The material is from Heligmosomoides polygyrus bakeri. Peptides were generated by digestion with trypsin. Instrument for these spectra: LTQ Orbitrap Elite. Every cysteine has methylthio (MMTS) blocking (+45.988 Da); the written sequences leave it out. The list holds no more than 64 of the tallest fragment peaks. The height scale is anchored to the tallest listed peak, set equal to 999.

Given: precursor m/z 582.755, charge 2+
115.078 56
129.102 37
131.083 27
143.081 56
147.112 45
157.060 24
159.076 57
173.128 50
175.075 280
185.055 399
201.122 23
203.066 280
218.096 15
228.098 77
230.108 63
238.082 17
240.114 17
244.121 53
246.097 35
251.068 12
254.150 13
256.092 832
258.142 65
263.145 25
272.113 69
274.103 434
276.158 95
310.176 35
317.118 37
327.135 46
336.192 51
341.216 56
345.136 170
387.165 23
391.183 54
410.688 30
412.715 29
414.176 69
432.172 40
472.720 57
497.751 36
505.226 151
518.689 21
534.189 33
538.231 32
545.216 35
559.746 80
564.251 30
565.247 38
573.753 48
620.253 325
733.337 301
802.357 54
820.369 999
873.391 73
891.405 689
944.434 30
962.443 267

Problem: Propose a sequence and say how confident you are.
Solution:
- DSAASLDNDEK (99%)

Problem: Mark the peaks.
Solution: y7 at 820.369 | b3-H2O at 256.092 | y8 at 891.405 | b3 at 274.103 | b2-H2O at 185.055 | y5 at 620.253 | y6 at 733.337 | b2 at 203.066 | y9 at 962.443 | y4 at 505.226 | y2 at 276.158 | y8-H2O at 873.391 | y2-H2O at 258.142 | SA internal at 159.076 | y9-H2O++ at 472.720 | AA internal at 143.081 | y3 at 391.183 | y7-H2O at 802.357 | SL-CO internal at 173.128 | precursor-H2O++ at 573.753 | y1 at 147.112 | b5 at 432.172 | y1-H2O at 129.102 | y7++ at 410.688 | y9-H2O at 944.434 | SL internal at 201.122

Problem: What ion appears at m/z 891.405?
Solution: The peak at m/z 891.405 is assigned to y8, which represents the last 8 residues (ASLDNDEK), charge 1+.

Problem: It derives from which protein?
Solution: Prothymosin alpha-like (HPBE_LOCUS20788, A0A183GEM2), residues 34 to 44.

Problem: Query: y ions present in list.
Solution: y1, y2, y3, y4, y5, y6, y7, y8 and y9.